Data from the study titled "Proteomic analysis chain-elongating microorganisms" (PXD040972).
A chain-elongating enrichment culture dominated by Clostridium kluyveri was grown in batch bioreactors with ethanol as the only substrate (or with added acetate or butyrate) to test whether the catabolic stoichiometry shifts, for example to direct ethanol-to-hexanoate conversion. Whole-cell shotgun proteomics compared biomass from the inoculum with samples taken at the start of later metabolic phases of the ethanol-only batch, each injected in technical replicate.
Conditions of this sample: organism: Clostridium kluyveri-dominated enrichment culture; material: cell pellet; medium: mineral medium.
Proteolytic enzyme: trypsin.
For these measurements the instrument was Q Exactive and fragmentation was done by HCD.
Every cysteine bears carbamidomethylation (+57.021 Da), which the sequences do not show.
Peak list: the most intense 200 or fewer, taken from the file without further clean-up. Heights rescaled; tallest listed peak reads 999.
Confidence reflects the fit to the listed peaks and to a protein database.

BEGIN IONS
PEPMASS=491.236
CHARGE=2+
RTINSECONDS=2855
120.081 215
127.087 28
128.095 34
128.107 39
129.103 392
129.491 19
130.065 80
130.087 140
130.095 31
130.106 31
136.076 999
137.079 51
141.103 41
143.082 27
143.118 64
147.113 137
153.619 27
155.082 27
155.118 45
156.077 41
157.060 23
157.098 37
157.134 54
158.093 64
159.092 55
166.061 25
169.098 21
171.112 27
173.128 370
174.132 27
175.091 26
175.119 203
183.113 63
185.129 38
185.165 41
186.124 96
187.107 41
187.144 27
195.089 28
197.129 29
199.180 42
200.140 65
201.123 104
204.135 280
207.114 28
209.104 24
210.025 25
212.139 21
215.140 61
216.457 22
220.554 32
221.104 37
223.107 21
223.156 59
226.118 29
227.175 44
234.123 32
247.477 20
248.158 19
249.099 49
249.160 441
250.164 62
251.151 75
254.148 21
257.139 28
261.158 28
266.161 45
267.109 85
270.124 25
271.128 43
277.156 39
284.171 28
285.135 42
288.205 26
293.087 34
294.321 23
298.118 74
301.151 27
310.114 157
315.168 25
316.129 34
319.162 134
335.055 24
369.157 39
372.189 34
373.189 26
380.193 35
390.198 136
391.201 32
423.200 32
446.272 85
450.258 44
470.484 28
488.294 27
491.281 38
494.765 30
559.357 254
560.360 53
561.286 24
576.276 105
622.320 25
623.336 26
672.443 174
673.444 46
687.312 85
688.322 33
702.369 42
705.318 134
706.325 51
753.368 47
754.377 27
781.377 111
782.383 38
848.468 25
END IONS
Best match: YIEWADGK (confidence 99%)
Explained intensity: 42% | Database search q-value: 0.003 | Neutral mass: 980.457 Da
Fragment assignments: y1 (147.113) | y2 (204.135) | y3 (319.162) | y4 (390.198) | y5 (576.276) | y6 (705.318) | b2 (277.156) | y1-H2O (129.103) | y1-NH3 (130.087) | y2-H2O (186.124) | y2-NH3 (187.107) | y3-H2O (301.151) | y4-H2O (372.189) | y6-H2O (687.312) | a2 (249.160) | imm Y (136.076) | imm W (159.092) | imm Y M+1 (137.079) | a2 M+1 (250.164) | y4 M+1 (391.201) | y6 M+1 (706.325)